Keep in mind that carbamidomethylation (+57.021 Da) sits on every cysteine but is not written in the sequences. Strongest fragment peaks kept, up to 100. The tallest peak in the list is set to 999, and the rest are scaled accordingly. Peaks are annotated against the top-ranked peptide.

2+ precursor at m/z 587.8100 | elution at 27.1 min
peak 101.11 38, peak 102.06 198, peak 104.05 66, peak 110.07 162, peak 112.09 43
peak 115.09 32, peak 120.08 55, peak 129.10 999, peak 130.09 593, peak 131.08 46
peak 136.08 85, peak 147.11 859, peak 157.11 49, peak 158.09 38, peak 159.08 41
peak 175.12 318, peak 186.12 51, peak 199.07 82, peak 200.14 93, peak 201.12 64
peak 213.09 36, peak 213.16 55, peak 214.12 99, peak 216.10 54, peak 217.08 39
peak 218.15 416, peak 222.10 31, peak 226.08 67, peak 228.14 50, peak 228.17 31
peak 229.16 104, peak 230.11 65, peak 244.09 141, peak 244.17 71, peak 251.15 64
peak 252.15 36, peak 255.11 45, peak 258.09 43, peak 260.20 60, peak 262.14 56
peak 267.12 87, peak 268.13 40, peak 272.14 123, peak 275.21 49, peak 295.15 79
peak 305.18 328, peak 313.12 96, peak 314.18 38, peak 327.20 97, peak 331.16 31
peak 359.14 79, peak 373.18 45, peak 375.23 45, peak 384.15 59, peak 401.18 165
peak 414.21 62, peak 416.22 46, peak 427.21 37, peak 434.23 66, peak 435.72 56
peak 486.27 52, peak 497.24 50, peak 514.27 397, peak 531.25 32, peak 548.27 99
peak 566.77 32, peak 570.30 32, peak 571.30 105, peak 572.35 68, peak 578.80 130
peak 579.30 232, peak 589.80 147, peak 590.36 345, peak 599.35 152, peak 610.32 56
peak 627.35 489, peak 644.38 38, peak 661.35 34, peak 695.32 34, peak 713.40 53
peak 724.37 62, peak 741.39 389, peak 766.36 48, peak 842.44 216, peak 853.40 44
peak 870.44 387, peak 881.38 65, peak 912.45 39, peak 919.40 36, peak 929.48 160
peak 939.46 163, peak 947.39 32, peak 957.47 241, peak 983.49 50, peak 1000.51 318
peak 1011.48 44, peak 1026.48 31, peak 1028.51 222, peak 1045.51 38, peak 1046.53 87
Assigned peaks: y1+ 147.11, y2+ 218.15, y3+ 305.18, y4+ 434.23, y5+ 548.27, y6+ 661.35, b2+ 272.14, b3+ 401.18, b4+ 514.27, b5+ 627.35, b5++ 314.18, b6+ 741.39, b7+ 870.44, b7++ 435.72, b8+ 957.47, b9+ 1028.51, y1-H2O+ 129.10, y1-NH3+ 130.09, y2-H2O+ 200.14, y2-NH3+ 201.12, y4-H2O+ 416.22, y5-NH3+ 531.25, y9-H2O+ 1000.51, b2-NH3+ 255.11, b3-NH3+ 384.15, b4-NH3+ 497.24, b5-NH3+ 610.32, b6-NH3+ 724.37, b7-NH3+ 853.40, b7-NH3++ 427.21, b8-H2O+ 939.46, b9-NH3+ 1011.48, a3+ 373.18, a4+ 486.27, a5+ 599.35, a6+ 713.40, a7+ 842.44, a8+ 929.48, prec-H2O++ 578.80, prec-NH3++ 579.30, internal-SA-CO 131.08, internal-SA 159.08, internal-ES-H2O 199.07, internal-NE-CO 216.10, internal-ES 217.08, internal-NE-H2O 226.08, internal-IN 228.14, internal-NE 244.09, imm K 101.11, imm E 102.06, imm R-NH3 112.09
Proposed sequence: RDELINESAK (confidence 0.99)
Modified residues: none | Calculated monoisotopic mass: 1173.5990 Da | Error: +5.5 ppm | Matched intensity: 72% | Protein match: ATP-binding cassette transporter (SNQ2, A0A1D8PQ95) | Location: 1134-1143 | Protein's organism: Candida albicans | Observed mass: 1173.605 Da

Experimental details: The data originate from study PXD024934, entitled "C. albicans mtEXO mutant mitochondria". The sample was obtained from Candida albicans. Sample details: material: isolated mitochondria; extract: FASP trypsin digest. Protease: trypsin. These are HCD spectra acquired on LTQ Orbitrap Elite.